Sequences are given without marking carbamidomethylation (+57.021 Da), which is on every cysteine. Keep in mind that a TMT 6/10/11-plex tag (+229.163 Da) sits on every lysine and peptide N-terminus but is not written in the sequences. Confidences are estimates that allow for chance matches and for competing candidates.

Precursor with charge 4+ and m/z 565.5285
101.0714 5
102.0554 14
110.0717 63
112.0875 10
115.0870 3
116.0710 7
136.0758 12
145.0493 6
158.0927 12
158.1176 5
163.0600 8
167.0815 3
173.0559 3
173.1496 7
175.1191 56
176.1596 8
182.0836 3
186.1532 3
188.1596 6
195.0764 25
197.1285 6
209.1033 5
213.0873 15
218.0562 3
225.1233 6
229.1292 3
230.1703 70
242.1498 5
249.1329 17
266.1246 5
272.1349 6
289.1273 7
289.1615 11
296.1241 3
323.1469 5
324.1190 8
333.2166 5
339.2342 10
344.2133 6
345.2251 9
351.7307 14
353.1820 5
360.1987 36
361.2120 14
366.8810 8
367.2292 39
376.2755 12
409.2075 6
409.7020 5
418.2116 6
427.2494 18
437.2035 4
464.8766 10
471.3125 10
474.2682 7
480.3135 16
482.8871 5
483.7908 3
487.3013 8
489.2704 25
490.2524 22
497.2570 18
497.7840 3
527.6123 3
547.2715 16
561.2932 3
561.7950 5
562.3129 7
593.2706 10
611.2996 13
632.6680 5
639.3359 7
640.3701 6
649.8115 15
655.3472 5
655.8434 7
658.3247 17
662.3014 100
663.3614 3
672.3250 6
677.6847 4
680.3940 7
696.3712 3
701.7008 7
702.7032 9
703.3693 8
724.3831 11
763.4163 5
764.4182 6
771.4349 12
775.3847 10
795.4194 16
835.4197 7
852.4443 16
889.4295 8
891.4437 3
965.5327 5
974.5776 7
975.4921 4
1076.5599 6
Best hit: MEGDLNEM(ox)EIQLNHANR - strong, 90%
Molecular formula: C89[13C]4H152N27[15N]O33S2 | Error: +10.0 ppm | Explained intensity: 51% | Cleavages seen: 14 of 16 | Precursor neutral mass: 2258.085 Da
Fragment matches: 101.0714 is imm(Q), 102.0554 is imm(E), 110.0717 is imm(H), 112.0875 is imm(R-NH3), 158.0927 is y1-NH3, 173.0559 is GD internal, 175.1191 is y1, 209.1033 is HA internal, 230.1703 is cleaved tag, 242.1498 is IQ internal, 249.1329 is y4 2+, 272.1349 is y2-NH3, 289.1615 is y2, 323.1469 is NHA internal, 333.2166 is a1, 360.1987 is y3, 361.2120 is b1, 418.2116 is y7-NH3 2+, 490.2524 is b2, 497.2570 is y4, 547.2715 is b3, 611.2996 is y5, 662.3014 is b4, 724.3831 is y6, 775.3847 is b5, 835.4197 is y7-NH3, 852.4443 is y7, 889.4295 is b6, 965.5327 is y8, 1076.5599 is y9-H2O

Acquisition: The sample material stems from Mus musculus. Conditions of this sample: strain: C57BL/6 background; material: tibialis anterior muscle; health: mixed: healthy and Duchenne muscular dystrophy models; multiplexed genotypes: wild type, mdx, mdx52 (3 mice each); fraction: IEF fraction 72. Enzyme: trypsin. Fragmentation by HCD; spectra measured on Q Exactive.